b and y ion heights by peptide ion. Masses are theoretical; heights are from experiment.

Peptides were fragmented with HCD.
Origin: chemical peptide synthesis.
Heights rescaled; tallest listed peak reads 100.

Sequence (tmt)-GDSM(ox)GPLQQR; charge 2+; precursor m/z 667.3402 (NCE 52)
[
175.119|92 (y1)
287.192|33 (b1)
303.178|15 (y2)
402.219|100 (b2)
431.236|9 (y3)
489.251|53 (b3)
636.286|6 (b4)
641.373|14 (y5)
693.307|13 (b5)
698.394|28 (y6)
]

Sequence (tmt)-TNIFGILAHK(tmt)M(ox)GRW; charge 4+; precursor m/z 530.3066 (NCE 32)
[
205.097|3 (y1)
331.218|2 (b1)
353.862|7 (y6^3)
377.541|5 (y7^3)
415.236|17 (y8^3)
418.220|2 (y3)
445.261|58 (b2)
452.931|8 (y9^3)
461.760|7 (y5^2)
471.938|11 (y10^3)
518.657|4 (b10^3)
520.961|12 (y11^3)
558.345|100 (b3)
565.255|2 (y4)
565.808|59 (y7^2)
598.853|1 (b9^2)
622.350|66 (y8^2)
678.892|11 (y9^2)
705.413|10 (b4)
707.403|91 (y10^2)
762.435|55 (b5)
780.937|18 (y11^2)
875.519|20 (b6)
988.603|2 (b7)
1059.640|2 (b8)
]

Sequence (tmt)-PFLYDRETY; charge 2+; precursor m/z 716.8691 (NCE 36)
[
182.081|24 (y1)
283.129|21 (y2)
327.223|3 (b1)
474.291|47 (b2)
511.287|37 (b6^2)
568.273|100 (y4)
575.808|11 (b7^2)
587.375|80 (b3)
626.332|10 (b8^2)
683.299|17 (y5)
750.439|47 (b4)
846.363|28 (y6)
865.466|92 (b5)
959.447|28 (y7)
1106.515|28 (y8)
]

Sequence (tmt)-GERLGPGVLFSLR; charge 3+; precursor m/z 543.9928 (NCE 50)
[
175.119|100 (y1)
286.671|16 (b3^2)
287.192|15 (b1)
288.203|10 (y2)
371.724|4 (b5^2)
375.235|13 (y3)
416.234|28 (b2)
420.250|2 (b6^2)
448.761|34 (b7^2)
498.295|29 (b8^2)
522.303|23 (y4)
554.837|15 (b9^2)
572.335|4 (b3)
628.372|4 (b10^2)
635.388|22 (y5)
685.419|1 (b4)
734.456|6 (y6)
791.477|19 (y7)
888.530|12 (y8)
896.515|9 (b7)
945.552|17 (y9)
995.584|9 (b8)
1058.636|7 (y10)
]

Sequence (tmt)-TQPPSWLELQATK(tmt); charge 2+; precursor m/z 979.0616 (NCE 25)
[
331.218|20 (b1)
376.276|16 (y1)
459.276|100 (b2)
477.323|14 (y2)
548.361|14 (y3)
556.329|6 (b3)
676.419|11 (y4)
701.401|2 (y10^2)
740.414|3 (b5)
749.927|54 (y11^2)
789.503|11 (y5)
813.956|4 (y12^2)
918.546|8 (y6)
926.493|7 (b6)
1031.630|9 (y7)
1039.577|7 (b7)
1168.620|8 (b8)
1217.709|4 (y8)
1281.704|6 (b9)
1304.741|2 (y9)
1401.794|9 (y10)
1409.763|6 (b10)
1480.800|7 (b11)
1498.847|51 (y11)
1581.847|5 (b12)
1626.905|4 (y12)
]